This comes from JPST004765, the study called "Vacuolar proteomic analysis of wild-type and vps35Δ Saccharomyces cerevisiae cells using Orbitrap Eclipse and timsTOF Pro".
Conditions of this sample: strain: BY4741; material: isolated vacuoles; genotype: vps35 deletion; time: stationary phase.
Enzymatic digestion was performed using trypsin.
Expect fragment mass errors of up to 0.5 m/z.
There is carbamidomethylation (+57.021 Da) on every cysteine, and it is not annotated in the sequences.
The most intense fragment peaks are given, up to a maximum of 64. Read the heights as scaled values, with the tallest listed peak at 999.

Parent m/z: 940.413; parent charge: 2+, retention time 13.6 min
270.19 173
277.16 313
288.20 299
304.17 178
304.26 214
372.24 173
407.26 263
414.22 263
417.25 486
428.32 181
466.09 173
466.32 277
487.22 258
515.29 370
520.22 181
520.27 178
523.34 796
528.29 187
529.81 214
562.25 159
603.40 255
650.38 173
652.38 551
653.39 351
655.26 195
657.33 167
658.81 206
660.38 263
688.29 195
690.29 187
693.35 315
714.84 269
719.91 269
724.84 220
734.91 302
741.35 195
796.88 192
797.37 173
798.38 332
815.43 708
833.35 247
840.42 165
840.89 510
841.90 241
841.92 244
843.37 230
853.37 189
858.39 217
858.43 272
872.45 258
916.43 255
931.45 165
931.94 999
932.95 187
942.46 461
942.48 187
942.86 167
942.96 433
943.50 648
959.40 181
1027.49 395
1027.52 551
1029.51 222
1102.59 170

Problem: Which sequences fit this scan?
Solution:
  SLSFEECPDYEGYRK (prob. 0.99)

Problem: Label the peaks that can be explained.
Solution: 270.19 [b3-H2O], 288.20 [b3], 407.26 [a4], 417.25 [b4-H2O], 466.32 [y3], 523.34 [y4], 652.38 [y5], 658.81 [y10 2+], 693.35 [b6], 796.88 [y12 2+], 798.38 [y6-NH3], 815.43 [y6], 840.42 [y13 2+], 853.37 [b7], 931.45 [parent-H2O 2+], 1027.52 [y8]

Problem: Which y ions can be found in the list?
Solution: y3, y4, y5, y6, y8, y10, y12 and y13.

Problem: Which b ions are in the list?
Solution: b3, b6 and b7.

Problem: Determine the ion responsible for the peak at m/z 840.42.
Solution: The identity of the m/z 840.42 peak is y13 2+: the last 13 residues (SFEECPDYEGYRK), charge 2+.

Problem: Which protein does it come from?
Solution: Casein kinase I homolog 1 (YCK1, P23291), residues 319 to 333.